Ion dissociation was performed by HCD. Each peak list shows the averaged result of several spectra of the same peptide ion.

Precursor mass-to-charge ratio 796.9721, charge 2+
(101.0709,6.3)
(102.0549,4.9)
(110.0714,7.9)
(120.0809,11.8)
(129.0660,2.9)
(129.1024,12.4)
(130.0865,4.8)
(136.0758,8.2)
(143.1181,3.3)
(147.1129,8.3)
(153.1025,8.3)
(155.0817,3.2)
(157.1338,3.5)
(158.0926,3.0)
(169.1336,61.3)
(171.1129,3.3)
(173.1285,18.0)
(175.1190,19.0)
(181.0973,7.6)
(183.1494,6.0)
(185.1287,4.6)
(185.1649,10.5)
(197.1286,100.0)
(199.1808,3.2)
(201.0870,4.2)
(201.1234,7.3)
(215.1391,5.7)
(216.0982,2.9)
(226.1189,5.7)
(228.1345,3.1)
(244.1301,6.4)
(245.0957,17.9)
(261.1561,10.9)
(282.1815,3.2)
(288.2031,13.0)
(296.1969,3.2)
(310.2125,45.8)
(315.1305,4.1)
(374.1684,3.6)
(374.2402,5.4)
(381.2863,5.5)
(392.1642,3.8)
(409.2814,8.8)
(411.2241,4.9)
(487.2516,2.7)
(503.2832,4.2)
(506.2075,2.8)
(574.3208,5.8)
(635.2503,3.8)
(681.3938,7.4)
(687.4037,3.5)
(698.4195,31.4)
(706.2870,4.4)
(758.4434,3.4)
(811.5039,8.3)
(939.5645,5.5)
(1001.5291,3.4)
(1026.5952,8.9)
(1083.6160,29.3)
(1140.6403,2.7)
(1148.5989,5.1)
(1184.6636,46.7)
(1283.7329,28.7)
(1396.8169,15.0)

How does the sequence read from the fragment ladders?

The precursor is at m/z 796.9721, its charge is 2+, and its neutral mass is 1591.930 Da.

The y series is read from the C-terminus and starts from water plus a proton (19.018):
y1 175.1190: +156.1012 = R
y2 288.2031: +113.0841 = L/I
y? 698.4195: +410.2164 = a stretch that the mass alone does not identify
y? 811.5039: +113.0844 = L/I
y? 939.5645: +128.0606 = Q
y? 1026.5952: +87.0307 = S
y? 1083.6160: +57.0208 = G
y? 1184.6636: +101.0476 = T
y? 1283.7329: +99.0693 = V
y? 1396.8169: +113.0840 = L/I
Beyond the last y ion, up to the whole peptide (MH+): 196.12 = a gap, perhaps P + V

The b series is read from the N-terminus and starts from a proton (1.007):
b2 197.1286: +196.1213 = a gap, perhaps P + V
b3 310.2125: +113.0839 = L/I
b4 409.2814: +99.0689 = V

Result: [gap 196.1213]LVTGSQL[gap 410.2164]LR, incomplete where a mass is shown. L stands for leucine or isoleucine, which have the same mass.

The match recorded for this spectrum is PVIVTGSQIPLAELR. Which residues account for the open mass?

PV weighs 196.121, for the gap of 196.1213.
PLAE weighs 410.217, for the gap of 410.2164.
The peptide's calculated mass is 1591.930 Da.

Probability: 0.99
Peak identities: 175.12 y1 | 288.20 y2 | 698.42 y6 | 811.50 y7 | 939.56 y8 | 1026.60 y9 | 1083.62 y10 | 1184.66 y11 | 1283.73 y12 | 1396.82 y13 | 197.13 b2 | 310.21 b3 | 409.28 b4 | 158.09 y1-NH3 | 681.39 y6-NH3 | 169.13 a2 | 381.29 a4 | 157.13 int(LA-CO) | 173.13 int(VT-CO) | 185.13 int(LA) | 201.09 int(AE) | 201.12 int(VT) | 216.10 int(SQ) | 282.18 int(PLA) | 374.17 int(TGSQ) | 411.22 int(PLAE) | 101.07 imm. Q | 102.05 imm. E